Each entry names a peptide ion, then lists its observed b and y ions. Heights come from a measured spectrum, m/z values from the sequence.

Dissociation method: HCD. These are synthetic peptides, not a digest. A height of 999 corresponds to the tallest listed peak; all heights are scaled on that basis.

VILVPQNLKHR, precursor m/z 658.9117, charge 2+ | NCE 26
175.119 | 50 = y1
213.160 | 250 = b2
312.178 | 50 = y2
326.244 | 609 = b3
425.312 | 140 = b4
446.759 | 380 = y7 2+
496.293 | 150 = y8 2+
552.835 | 200 = y9 2+
609.378 | 50 = y10 2+
667.400 | 20 = y5
795.458 | 10 = y6
877.551 | 10 = b8
892.511 | 999 = y7
991.580 | 90 = y8
1104.664 | 120 = y9

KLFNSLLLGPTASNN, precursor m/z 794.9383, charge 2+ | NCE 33
133.061 | 430 = y1
242.186 | 90 = b2
247.104 | 749 = y2
334.136 | 529 = y3
389.255 | 140 = b3
405.173 | 260 = y4
408.753 | 20 = b7 2+
465.295 | 30 = b8 2+
493.805 | 50 = b9 2+
503.298 | 80 = b4
506.221 | 40 = y5
542.332 | 30 = b10 2+
590.330 | 100 = b5
592.856 | 80 = b11 2+
603.273 | 420 = y6
628.374 | 20 = b12 2+
660.295 | 839 = y7
671.890 | 20 = b13 2+
703.414 | 390 = b6
773.379 | 220 = y8
816.498 | 689 = b7
886.463 | 50 = y9
929.582 | 999 = b8
986.603 | 500 = b9
1083.656 | 20 = b10
1184.704 | 110 = b11
1255.741 | 110 = b12
1342.773 | 40 = b13

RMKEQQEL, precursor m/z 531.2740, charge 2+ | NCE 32
132.102 | 430 = y1
261.145 | 110 = y2
273.147 | 100 = b4 2+
288.149 | 669 = b2
337.176 | 230 = b5 2+
401.205 | 370 = b6 2+
416.244 | 509 = b3
465.727 | 729 = b7 2+
545.286 | 480 = b4
673.345 | 999 = b5
774.399 | 110 = y6
801.404 | 689 = b6
930.446 | 250 = b7

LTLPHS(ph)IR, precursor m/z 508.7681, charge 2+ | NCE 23
175.119 | 70 = y1
215.139 | 240 = b2
288.203 | 140 = y2
296.634 | 40 = y4 2+
328.223 | 30 = b3
345.160 | 450 = y5 2+
401.702 | 559 = y6 2+
452.226 | 160 = y7 2+
455.201 | 50 = y3
562.335 | 20 = b5
592.260 | 40 = y4
689.313 | 999 = y5
802.397 | 150 = y6
903.445 | 40 = y7

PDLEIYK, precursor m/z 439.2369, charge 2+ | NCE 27
147.113 | 270 = y1
213.087 | 360 = b2
310.176 | 370 = y2
326.171 | 120 = b3
423.260 | 150 = y3
455.214 | 350 = b4
552.303 | 150 = y4
568.298 | 170 = b5
665.387 | 480 = y5
731.361 | 30 = b6
780.414 | 999 = y6

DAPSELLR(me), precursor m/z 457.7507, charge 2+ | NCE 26
187.071 | 50 = b2
189.135 | 10 = y1
302.219 | 20 = y2
364.719 | 999 = y6 2+
400.237 | 10 = y7 2+
415.303 | 30 = y3
544.345 | 70 = y4
631.377 | 180 = y5
728.430 | 210 = y6

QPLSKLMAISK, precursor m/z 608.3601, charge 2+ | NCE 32
147.113 | 569 = y1
226.119 | 35 = b2
234.145 | 999 = y2
339.203 | 46 = b3
347.229 | 151 = y3
395.746 | 23 = y7 2+
418.266 | 163 = y4
439.262 | 93 = y8 2+
495.804 | 81 = y9 2+
535.307 | 46 = b10 2+
544.331 | 81 = y10 2+
549.307 | 174 = y5
662.391 | 267 = y6
790.486 | 105 = y7
869.491 | 58 = b8
877.518 | 163 = y8
982.575 | 35 = b9
990.602 | 151 = y9

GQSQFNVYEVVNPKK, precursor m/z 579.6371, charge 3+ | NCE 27
147.113 | 50 = y1
186.087 | 360 = b2
273.119 | 50 = b3
275.208 | 20 = y2
342.724 | 30 = y6 2+
372.261 | 130 = y3
407.245 | 20 = y7 2+
486.303 | 130 = y4
488.777 | 90 = y8 2+
538.311 | 30 = y9 2+
585.372 | 190 = y5
595.332 | 80 = y10 2+
662.289 | 30 = b6
668.867 | 300 = y11 2+
684.440 | 170 = y6
732.896 | 140 = y12 2+
761.358 | 40 = b7
776.412 | 999 = y13 2+
813.483 | 290 = y7
976.546 | 320 = y8
1053.464 | 10 = b9
1075.615 | 60 = y9
1189.658 | 80 = y10
1336.726 | 60 = y11

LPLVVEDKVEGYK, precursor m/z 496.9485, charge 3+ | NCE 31
147.113 | 425 = y1
211.144 | 875 = b2
310.176 | 50 = y2
324.228 | 50 = b3
362.205 | 100 = y6 2+
367.198 | 200 = y3
419.719 | 275 = y7 2+
423.297 | 50 = b4
484.240 | 100 = y8 2+
496.240 | 225 = y4
533.774 | 700 = y9 2+
583.309 | 999 = y10 2+
595.309 | 250 = y5
639.851 | 900 = y11 2+
688.377 | 999 = y12 2+
723.404 | 75 = y6
838.430 | 150 = y7
967.473 | 275 = y8
1066.542 | 350 = y9
1165.610 | 125 = y10

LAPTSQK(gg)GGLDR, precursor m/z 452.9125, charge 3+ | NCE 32
175.119 | 450 = y1
185.128 | 330 = b2
290.146 | 80 = y2
380.209 | 80 = y6 2+
403.230 | 70 = y3
460.251 | 180 = y4
487.754 | 90 = y8 2+
517.273 | 999 = y5
538.278 | 140 = y9 2+
586.805 | 639 = y10 2+
622.323 | 120 = y11 2+
759.411 | 290 = y6
887.469 | 80 = y7
974.501 | 420 = y8
1075.549 | 270 = y9

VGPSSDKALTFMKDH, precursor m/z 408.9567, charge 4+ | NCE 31
156.077 | 999 = y1
157.097 | 410 = b2
265.623 | 50 = y4 2+
271.104 | 519 = y2
339.157 | 220 = y5 2+
364.195 | 20 = y9 3+
389.681 | 200 = y6 2+
399.199 | 410 = y3
431.548 | 20 = y11 3+
446.223 | 80 = y7 2+
460.559 | 120 = y12 3+
481.742 | 70 = y8 2+
492.910 | 519 = y13 3+
493.250 | 370 = b14 3+
511.917 | 300 = y14 3+
530.239 | 599 = y4
545.789 | 150 = y9 2+
552.290 | 50 = b11 2+
603.303 | 150 = y10 2+
646.819 | 250 = y11 2+
677.308 | 519 = y5
690.335 | 839 = y12 2+
739.371 | 20 = b14 2+
778.355 | 460 = y6
891.439 | 200 = y7
962.476 | 150 = y8

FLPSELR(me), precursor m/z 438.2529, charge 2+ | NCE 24
189.135 | 10 = y1
261.160 | 130 = b2
302.219 | 30 = y2
308.177 | 999 = y5 2+
364.719 | 10 = y6 2+
431.261 | 20 = y3
518.293 | 80 = y4
615.346 | 809 = y5

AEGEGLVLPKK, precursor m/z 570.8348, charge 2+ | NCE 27
147.113 | 110 = y1
201.087 | 639 = b2
258.108 | 170 = b3
275.208 | 50 = y2
372.261 | 829 = y3
377.763 | 30 = y7 2+
387.151 | 130 = b4
442.284 | 20 = y8 2+
444.173 | 20 = b5
470.795 | 529 = y9 2+
485.345 | 350 = y4
535.316 | 220 = y10 2+
557.257 | 100 = b6
584.413 | 350 = y5
656.325 | 130 = b7
697.497 | 100 = y6
754.519 | 579 = y7
769.409 | 130 = b8
883.561 | 100 = y8
940.583 | 999 = y9
994.557 | 10 = b10
1069.625 | 20 = y10

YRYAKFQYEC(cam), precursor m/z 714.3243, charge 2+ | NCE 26
179.048 | 555 = y1
308.091 | 222 = y2
471.154 | 333 = y3
479.251 | 111 = b7 2+
554.272 | 222 = b4
560.782 | 222 = b8 2+
625.304 | 999 = b9 2+
682.367 | 444 = b5
829.436 | 333 = b6
957.494 | 555 = b7
1120.557 | 444 = b8
1249.600 | 333 = b9